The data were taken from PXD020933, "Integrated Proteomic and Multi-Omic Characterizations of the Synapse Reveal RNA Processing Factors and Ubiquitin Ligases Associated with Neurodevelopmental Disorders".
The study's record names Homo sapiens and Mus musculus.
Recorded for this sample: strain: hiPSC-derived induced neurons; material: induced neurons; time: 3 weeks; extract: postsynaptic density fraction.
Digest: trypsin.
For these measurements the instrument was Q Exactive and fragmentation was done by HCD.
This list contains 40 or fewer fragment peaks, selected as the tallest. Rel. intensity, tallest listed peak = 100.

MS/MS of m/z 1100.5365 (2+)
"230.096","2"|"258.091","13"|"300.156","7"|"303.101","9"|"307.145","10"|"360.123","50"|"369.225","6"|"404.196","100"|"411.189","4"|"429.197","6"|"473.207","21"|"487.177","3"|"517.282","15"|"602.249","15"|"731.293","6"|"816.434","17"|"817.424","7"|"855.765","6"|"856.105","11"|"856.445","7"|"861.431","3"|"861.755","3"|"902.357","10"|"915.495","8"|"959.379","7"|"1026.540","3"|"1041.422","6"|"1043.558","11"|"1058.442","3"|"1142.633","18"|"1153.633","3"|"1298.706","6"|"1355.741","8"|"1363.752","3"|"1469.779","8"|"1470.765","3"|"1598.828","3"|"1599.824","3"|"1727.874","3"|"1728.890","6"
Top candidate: [Acetyl]-MEGLEENGGVVQVGELLPC[Carbamidomethyl]K
Posterior probability: 0.99
Modified residues: acetylation on the N-terminus and carbamidomethylation on C19; Mass error: +1.5 ppm; Matched intensity: 85%; Backbone bonds with an ion: 15 of 19; Source protein: Zinc finger C2HC domain-containing protein 1A (ZC2HC1A, Q96GY0); Position in protein: 1-20; Observed mass: 2199.058 Da
Peaks accounted for:
- y3+, 404.196
- b3+, 360.123
- b4+, 473.207
- y10+, 1142.633
- y7+, 816.434
- b5+, 602.249
- y4+, 517.282
- int PC[Carbamidomethyl], 258.091
- y9+, 1043.558
- y2+, 307.145
- b8+, 902.357
- b2+, 303.101
- y14+, 1469.779
- y13+, 1355.741
- y8+, 915.495
- b9+, 959.379
- int EGL, 300.156
- int EGLE, 429.197
- b6+, 731.293
- y12+, 1298.706
- b10-NH3+, 1041.422
- y15+ 13C, 1599.824
- y16+, 1727.874
- y9-NH3+, 1026.540
- b10+, 1058.442
- y15+, 1598.828
- int PC[Carbamidomethyl]-CO, 230.096